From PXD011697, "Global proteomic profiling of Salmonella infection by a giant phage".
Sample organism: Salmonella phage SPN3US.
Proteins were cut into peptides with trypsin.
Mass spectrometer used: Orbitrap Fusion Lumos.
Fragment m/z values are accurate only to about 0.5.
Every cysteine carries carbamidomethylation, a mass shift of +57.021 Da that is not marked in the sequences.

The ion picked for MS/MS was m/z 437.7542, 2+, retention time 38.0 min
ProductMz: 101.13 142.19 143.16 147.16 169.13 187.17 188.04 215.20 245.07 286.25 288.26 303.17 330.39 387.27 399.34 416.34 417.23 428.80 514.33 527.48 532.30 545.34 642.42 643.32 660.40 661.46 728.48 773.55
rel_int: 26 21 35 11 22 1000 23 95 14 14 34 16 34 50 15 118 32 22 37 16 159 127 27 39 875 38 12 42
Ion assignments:
y1: 147.16
y2: 303.17
y3: 416.34
y4: 545.34
y5: 660.40
y6: 773.55
y6(2+): 387.27
b2: 215.20
b3: 330.39
b6: 728.48
y2-NH3: 286.25
y3-NH3: 399.34
y5-H2O: 642.42
y5-NH3: 643.32
a2: 187.17
p-H2O(2+): 428.80
y3 iso1: 417.23
y5 iso1: 661.46
Best hit: TIDELRK (almost certain, 99%)
Modifications: none | Elemental formula: C37H67N11O13 | Residues the ladder does not order: none